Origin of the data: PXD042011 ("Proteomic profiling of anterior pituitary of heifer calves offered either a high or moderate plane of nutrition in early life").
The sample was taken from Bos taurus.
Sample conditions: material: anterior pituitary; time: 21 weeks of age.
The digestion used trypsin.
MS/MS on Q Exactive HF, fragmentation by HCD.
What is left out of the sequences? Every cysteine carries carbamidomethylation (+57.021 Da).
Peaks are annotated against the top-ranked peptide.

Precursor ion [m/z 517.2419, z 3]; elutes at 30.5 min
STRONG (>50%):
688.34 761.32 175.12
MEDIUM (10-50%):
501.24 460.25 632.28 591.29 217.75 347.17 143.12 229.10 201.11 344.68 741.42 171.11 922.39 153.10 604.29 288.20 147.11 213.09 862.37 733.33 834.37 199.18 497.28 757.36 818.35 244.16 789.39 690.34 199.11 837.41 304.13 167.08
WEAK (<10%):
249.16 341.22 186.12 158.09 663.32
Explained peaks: 143.12: internal IG-CO; 158.09: y1-NH3; 171.11: internal IG; 175.12: y1; 199.11: internal TP; 201.11: internal PM-CO; 229.10: internal PM; 344.68: y6^2+; 347.17: y3; 460.25: y4; 501.24: b5; 591.29: y5; 604.29: a6; 632.28: b6; 688.34: y6; 733.33: a7; 761.32: b7; 789.39: y7; 862.37: b8
Candidates, best first:
1. REGTGMETPMIGDR (99%)
Formula: C61H104N20O23S2; Mass error: +0.9 ppm; Intensity explained: 67%; Residues the ladder does not order: R1-G5, G12-D13